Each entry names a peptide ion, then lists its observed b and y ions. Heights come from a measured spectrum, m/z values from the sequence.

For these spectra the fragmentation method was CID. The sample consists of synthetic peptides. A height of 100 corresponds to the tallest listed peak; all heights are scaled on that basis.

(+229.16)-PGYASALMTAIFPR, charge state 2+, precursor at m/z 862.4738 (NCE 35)
272.172, Intensität 25 y2
384.244, Intensität 38 b2
419.240, Intensität 25 y3
474.770, Intensität 25 y8++
532.324, Intensität 12 y4
547.308, Intensität 100 b3
589.324, Intensität 12 y11++
603.361, Intensität 25 y5
618.345, Intensität 75 b4
699.366, Intensität 50 y13++
704.409, Intensität 38 y6
705.377, Intensität 63 b5
776.414, Intensität 88 b6
835.449, Intensität 100 y7
889.498, Intensität 50 b7
948.534, Intensität 38 y8
1019.571, Intensität 38 y9
1020.539, Intensität 63 b8
1106.603, Intensität 88 y10
1121.586, Intensität 38 b9
1177.640, Intensität 63 y11
1192.623, Intensität 38 b10
1305.707, Intensität 50 b11
1340.703, Intensität 25 y12
1397.725, Intensität 12 y13
1452.776, Intensität 50 b12
1549.829, Intensität 25 b13

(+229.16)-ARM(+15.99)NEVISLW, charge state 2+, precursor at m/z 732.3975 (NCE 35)
318.181, Intensität 8 y2
424.218, Intensität 17 b5++
473.753, Intensität 25 b6++
530.295, Intensität 50 b7++
573.811, Intensität 100 b8++
630.353, Intensität 75 b9++
718.387, Intensität 8 b4
946.498, Intensität 17 b6
1059.582, Intensität 33 b7
1146.614, Intensität 17 b8
1259.698, Intensität 8 b9

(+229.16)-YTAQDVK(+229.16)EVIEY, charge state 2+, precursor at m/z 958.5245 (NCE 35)
393.234, Intensität 5 b1
494.281, Intensität 4 b2
565.318, Intensität 4 b3
632.869, Intensität 9 b7++
693.377, Intensität 4 b4
697.390, Intensität 51 b8++
746.924, Intensität 56 b9++
803.466, Intensität 77 b10++
808.404, Intensität 37 b5
867.988, Intensität 100 b11++
907.472, Intensität 6 b6
1009.577, Intensität 7 y6
1108.645, Intensität 25 y7
1223.672, Intensität 4 y8
1264.730, Intensität 2 b7
1351.731, Intensität 3 y9
1393.773, Intensität 1 b8
1422.768, Intensität 4 y10
1492.841, Intensität 1 b9
1523.815, Intensität 6 y11

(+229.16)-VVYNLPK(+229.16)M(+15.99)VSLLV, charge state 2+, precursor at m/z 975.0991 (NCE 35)
329.239, Intensität 8 b1
428.307, Intensität 9 b2
591.370, Intensität 6 b3
636.908, Intensität 8 b7++
677.390, Intensität 2 y6
705.413, Intensität 19 b4
710.425, Intensität 9 b8++
759.960, Intensität 22 b9++
761.449, Intensität 68 y11++
803.476, Intensität 25 b10++
810.983, Intensität 1 y12++
818.497, Intensität 47 b5
860.018, Intensität 72 b11++
915.550, Intensität 2 b6
916.560, Intensität 100 b12++
1034.648, Intensität 2 y7
1131.701, Intensität 26 y8
1244.785, Intensität 4 y9
1272.808, Intensität 1 b7
1358.828, Intensität 6 y10
1521.891, Intensität 6 y11
1620.960, Intensität 7 y12